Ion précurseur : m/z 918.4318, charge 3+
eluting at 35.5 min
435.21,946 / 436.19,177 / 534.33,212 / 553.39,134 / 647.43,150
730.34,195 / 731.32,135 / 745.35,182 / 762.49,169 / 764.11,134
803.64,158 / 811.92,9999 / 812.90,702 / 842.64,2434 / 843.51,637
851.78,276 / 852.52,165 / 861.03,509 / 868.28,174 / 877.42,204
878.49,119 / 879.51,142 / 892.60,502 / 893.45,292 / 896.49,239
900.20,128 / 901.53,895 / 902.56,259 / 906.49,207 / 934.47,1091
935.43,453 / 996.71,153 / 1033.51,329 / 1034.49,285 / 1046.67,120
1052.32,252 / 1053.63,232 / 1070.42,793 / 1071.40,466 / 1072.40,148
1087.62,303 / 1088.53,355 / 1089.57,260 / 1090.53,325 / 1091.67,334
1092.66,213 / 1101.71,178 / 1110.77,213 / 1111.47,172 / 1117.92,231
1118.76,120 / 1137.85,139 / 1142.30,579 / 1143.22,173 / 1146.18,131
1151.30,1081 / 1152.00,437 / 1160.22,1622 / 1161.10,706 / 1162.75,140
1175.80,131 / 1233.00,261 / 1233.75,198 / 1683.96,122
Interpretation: GSGDSHNGGVTTPPLDDLVGDDLVPYR, 90%
Modified residues: none
Formula: C117H181N33O44
Monoisotopic mass: 2752.2940 Da
Precursor error: -7.4 ppm
Intensity explained: 36%
Cleavages seen: 6 of 26
Observed mass: 2752.274 Da
Order not fixed by the main ion series: G1-T12, P13-L18, D21-L23, P25-R27
Identified fragments: y3 at 435.21; y3 isotope at 436.19; y4 at 534.33; y15 2+ at 842.64; b18 2+ at 861.03; y7 at 877.42; y7 isotope at 878.49; b19-H2O 2+ at 901.53; y8 at 934.47; y8 isotope at 935.43; y9 at 1033.51; b12-H2O at 1052.32; b12 at 1070.42; b12 isotope at 1071.40; b23 2+ at 1110.77; b24-H2O 2+ at 1151.30; b24 2+ at 1160.22

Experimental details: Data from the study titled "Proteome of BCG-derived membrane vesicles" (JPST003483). In terms of species, the sample is from Mycobacterium tuberculosis variant bovis BCG. Experimental condition: strain: BCG; material: membrane vesicles; extract: SDS-PAGE in-gel tryptic digest. The digestion used trypsin. Measurements were performed with LTQ Orbitrap Velos Pro as the instrument. Expect fragment mass errors of up to 0.5 m/z.